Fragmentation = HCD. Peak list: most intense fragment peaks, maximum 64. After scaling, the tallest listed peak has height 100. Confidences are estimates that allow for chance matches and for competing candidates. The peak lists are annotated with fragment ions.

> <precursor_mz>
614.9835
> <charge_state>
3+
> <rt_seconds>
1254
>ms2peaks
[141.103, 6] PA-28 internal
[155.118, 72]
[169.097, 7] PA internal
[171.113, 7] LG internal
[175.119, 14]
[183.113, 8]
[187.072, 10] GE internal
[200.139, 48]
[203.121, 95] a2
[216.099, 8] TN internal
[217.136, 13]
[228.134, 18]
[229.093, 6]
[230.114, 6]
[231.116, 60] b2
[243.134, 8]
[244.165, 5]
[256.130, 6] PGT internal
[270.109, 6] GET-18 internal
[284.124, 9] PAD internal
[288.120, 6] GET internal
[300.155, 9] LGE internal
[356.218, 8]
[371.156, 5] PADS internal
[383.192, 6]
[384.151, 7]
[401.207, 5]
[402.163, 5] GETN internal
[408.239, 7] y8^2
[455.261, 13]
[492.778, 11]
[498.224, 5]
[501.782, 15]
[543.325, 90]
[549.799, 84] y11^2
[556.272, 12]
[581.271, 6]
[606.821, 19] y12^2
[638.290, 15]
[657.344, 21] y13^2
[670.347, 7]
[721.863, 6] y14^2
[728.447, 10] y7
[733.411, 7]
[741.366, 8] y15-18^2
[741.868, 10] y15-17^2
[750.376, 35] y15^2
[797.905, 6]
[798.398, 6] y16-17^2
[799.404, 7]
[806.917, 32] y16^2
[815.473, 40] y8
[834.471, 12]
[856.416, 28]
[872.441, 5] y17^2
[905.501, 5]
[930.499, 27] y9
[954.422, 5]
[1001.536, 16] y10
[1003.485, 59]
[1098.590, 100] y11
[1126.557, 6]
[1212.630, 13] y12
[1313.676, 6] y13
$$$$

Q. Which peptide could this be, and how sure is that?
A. VMLGETNPADSKPGTIRG
Confidence: 98%
Alternative assignments: nothing close
Likely interfering peptide: NIFGESQPNPK, 2+, precursor 615.81. Ions: 228.134 b2, 244.165 y2, 455.261 y4, 670.347 y6, 856.416 y8, 1003.485 y9